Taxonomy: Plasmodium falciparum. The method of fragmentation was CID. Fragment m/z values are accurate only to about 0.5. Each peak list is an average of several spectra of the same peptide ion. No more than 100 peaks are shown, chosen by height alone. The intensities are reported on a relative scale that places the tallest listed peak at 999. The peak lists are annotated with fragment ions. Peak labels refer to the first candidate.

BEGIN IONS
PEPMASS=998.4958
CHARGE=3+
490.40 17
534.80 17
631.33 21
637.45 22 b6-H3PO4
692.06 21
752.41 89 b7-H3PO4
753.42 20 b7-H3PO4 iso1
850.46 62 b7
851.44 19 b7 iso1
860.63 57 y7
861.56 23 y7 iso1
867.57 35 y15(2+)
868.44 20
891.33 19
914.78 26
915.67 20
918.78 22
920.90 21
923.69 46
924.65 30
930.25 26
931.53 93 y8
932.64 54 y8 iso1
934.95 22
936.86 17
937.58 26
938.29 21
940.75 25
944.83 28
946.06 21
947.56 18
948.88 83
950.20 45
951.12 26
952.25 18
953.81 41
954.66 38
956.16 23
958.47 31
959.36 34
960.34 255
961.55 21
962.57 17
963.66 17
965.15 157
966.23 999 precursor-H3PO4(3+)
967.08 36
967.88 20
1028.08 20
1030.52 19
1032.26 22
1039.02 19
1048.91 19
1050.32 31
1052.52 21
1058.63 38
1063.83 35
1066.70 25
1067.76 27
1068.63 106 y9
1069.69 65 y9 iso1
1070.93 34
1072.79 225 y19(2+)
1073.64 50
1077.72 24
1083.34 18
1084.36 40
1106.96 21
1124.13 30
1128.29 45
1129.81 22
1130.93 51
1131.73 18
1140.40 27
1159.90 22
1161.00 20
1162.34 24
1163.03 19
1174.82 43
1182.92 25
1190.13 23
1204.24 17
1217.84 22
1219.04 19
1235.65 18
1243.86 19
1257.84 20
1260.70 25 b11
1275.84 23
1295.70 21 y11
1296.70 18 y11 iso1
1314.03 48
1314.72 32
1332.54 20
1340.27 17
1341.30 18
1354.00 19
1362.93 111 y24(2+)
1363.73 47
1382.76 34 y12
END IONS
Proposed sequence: LRPS(ph)NSDPSLLTSYSNIHALQETLTR, 60%; or LRPSNS(ph)DPSLLTSYSNIHALQETLTR, 35%